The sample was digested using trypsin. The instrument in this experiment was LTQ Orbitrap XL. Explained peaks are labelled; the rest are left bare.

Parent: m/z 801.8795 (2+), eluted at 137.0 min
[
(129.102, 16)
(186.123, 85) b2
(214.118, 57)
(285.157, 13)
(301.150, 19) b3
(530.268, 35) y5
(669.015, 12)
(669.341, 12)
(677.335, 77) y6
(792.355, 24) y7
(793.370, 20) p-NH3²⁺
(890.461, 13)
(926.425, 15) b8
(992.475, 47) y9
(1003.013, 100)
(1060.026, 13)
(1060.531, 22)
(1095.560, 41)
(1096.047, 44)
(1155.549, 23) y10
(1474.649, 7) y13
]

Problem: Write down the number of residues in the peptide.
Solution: Its length is 14 residues.

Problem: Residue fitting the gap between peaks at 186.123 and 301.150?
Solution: It works out to 115.027, which fits aspartate (D) (residue mass 115.027).

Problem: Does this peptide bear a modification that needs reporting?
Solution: No, none.

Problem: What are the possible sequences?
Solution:
- KGDFYSIDFPSNGR: 0.99

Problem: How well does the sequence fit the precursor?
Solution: Against the calculated m/z of 801.8810, the error is -1.9 ppm.

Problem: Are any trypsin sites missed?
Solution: Cleavage did not occur after K1; the total is 1.

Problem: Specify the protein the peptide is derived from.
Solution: Uncharacterized protein (PP_1246, Q88NG3), residues 513 to 526.

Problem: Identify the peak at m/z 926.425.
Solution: You are looking at b8 at m/z 926.425, which corresponds to the first 8 residues (KGDFYSID), charge 1+.